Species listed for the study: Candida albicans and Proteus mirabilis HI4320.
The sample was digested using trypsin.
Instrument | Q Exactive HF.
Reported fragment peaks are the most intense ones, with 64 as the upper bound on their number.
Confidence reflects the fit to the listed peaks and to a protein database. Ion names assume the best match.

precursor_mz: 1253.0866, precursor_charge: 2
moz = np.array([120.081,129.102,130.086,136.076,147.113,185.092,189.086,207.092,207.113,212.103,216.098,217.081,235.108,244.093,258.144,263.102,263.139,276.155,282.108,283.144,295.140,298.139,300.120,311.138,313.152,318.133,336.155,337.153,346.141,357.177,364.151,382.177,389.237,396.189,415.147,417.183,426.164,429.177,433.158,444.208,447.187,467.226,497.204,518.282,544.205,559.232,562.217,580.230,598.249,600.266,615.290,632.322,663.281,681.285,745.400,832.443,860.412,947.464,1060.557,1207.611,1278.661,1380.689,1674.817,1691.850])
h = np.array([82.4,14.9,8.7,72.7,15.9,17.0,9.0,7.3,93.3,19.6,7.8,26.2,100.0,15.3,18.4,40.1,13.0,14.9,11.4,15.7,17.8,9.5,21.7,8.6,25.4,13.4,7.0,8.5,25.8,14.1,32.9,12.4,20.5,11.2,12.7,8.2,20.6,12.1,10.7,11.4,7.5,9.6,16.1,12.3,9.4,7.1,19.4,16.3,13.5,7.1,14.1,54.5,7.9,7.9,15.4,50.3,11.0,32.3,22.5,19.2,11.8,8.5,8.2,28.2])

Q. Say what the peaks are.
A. 147.113: y1 +K; 276.155: y2 +E; 389.237: y3 +L; 518.282: y4 +E; 632.322: y5 +N; 745.400: y6 +I; 832.443: y7 +S; 947.464: y8 +D; 1060.557: y9 +L; 1207.611: y10 +F; 1278.661: y11 +A; 1691.850: y15; 235.108: b2 +AY; 382.177: b3 +F; 497.204: b4 +D; 598.249: b5 +T; 129.102: y1-H2O; 130.086: y1-NH3; 258.144: y2-H2O; 615.290: y5-NH3; 1674.817: y15-NH3; 681.285: b6-H2O; 207.113: a2; 189.086: internal DT-CO; 212.103: internal PN; 216.098: internal NT; 217.081: internal DT; 244.093: internal NE; 263.102: internal FD; 283.144: internal YF-CO; 295.140: internal PNT-H2O; 311.138: internal YF; 313.152: internal PNT; 346.141: internal FDT-H2O; 357.177: internal INE; 364.151: internal FDT; 426.164: internal YFD; 433.158: internal DTTD; 444.208: internal SINE; 120.081: imm F; 136.076: imm Y

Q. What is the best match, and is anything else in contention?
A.
#1 AYFDTTDPNTTAFLDSINELEK (prob. 0.99)